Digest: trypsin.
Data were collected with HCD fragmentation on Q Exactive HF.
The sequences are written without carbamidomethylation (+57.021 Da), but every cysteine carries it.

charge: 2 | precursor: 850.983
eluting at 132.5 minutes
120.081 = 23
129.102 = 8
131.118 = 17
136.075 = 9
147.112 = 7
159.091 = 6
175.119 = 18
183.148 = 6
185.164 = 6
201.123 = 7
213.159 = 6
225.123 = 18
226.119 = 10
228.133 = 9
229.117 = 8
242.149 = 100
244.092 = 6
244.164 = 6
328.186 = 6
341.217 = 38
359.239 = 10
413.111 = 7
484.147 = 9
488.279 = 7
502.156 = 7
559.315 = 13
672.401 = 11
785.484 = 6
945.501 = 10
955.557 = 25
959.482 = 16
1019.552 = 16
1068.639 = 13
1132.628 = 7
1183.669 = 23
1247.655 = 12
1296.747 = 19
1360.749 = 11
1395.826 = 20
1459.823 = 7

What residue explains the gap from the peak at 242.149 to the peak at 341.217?
Delta = 99.068; match: valine (V) (residue mass 99.068).

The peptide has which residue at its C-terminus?
That is arginine (R).

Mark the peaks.
175.119  y1
185.164  internal VI-CO
201.123  internal IS
213.159  internal VI
225.123  b2-NH3
228.133  internal QV
229.117  internal ID
242.149  b2
328.186  internal VID
341.217  b3
359.239  y3
488.279  y4
559.315  y5
672.401  y6
785.484  y7
955.557  y9-CH4SO
1019.552  y9
1068.639  y10-CH4SO
1132.628  y10
1183.669  y11-CH4SO
1247.655  y11
1296.747  y12-CH4SO
1360.749  y12
1459.823  y13

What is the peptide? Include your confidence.
IQVIDISM[+15.9949]ILAEAIR
Reliability: confident

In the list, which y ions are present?
y1, y3, y4, y5, y6, y7, y9, y10, y11, y12 and y13.

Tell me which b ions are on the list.
b2 and b3.

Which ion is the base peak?
The identity of the m/z 242.149 peak is b2: the first 2 residues (IQ), charge 1+.

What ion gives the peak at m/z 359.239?
Peak m/z 359.239 -> y3: the last 3 residues (AIR), charge 1+.